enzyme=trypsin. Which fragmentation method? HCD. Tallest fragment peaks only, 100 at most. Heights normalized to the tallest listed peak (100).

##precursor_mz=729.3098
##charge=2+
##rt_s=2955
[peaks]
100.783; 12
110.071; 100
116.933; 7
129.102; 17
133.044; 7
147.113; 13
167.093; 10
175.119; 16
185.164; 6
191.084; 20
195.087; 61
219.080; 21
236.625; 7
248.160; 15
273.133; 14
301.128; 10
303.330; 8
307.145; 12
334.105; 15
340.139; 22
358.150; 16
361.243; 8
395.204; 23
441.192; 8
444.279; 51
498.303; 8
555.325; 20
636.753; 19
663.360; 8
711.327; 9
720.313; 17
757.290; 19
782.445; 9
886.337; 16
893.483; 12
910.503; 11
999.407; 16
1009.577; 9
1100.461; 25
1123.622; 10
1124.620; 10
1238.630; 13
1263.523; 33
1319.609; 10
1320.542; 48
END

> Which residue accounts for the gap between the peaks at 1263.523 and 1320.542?
It works out to 57.019, which fits glycine (G) (residue mass 57.021).

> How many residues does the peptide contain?
Its length is 12 residues.

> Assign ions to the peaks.
- y1 +R, 175.119
- y3 +YG, 395.204
- y6 +SC[Carbamidomethyl]D, 757.290
- y7 +E, 886.337
- y8 +I, 999.407
- y9 +T, 1100.461
- y10 +Y, 1263.523
- y11 +G, 1320.542
- b2 +HG, 195.087
- b3 +Y, 358.150
- b3-H2O, 340.139
- b4-H2O, 441.192
- a2, 167.093
- parent-H2O 2+, 720.313
- immonium H, 110.071
- immonium C(cam), 133.044

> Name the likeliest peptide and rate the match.
* HGYTIESC[Carbamidomethyl]DYGR | high, 99%

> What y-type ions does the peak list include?
y1, y3, y6, y7, y8, y9, y10 and y11.